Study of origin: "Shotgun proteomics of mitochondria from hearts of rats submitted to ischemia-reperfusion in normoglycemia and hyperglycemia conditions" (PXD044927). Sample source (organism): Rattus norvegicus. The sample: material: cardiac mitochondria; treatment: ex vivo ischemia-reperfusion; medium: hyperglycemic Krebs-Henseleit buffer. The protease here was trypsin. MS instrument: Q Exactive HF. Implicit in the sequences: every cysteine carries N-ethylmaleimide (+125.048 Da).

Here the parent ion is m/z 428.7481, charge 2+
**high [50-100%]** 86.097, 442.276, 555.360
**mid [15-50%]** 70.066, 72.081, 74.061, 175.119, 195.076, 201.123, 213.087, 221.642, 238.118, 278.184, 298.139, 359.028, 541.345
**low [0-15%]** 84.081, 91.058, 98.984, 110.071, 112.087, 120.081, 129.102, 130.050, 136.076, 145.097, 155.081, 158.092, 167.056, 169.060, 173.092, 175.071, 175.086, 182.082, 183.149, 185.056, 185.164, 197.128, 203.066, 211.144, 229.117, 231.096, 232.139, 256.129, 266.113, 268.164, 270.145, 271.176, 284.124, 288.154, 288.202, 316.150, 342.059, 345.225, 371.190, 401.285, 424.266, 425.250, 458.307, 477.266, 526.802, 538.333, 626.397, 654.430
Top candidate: [+42.0106]-STAPGLLR - confident
Modifications: acetylation on the N-terminus
Molecular formula: C37H65N11O12
Theoretical neutral mass: 855.4814 Da
Explained intensity: 48%
Backbone bonds with an ion: 7 of 7
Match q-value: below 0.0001
Protein's organism: Rattus norvegicus
Measured neutral mass: 855.482 Da
Order not fixed by the main ion series: none
Explained peaks:
70.066: imm P
74.061: imm T
86.097: imm L/I
112.087: imm R-17
130.050: b1
145.097: internal TA-28
155.081: internal PG
158.092: y1-17
173.092: internal TA
175.119: y1
213.087: b2-18
231.096: b2
268.164: internal PGL
270.145: internal TAP
271.176: y2-17
278.184: y5^2+
284.124: b3-18
288.202: y2
401.285: y3
458.307: y4
538.333: y5-17
555.360: y5
626.397: y6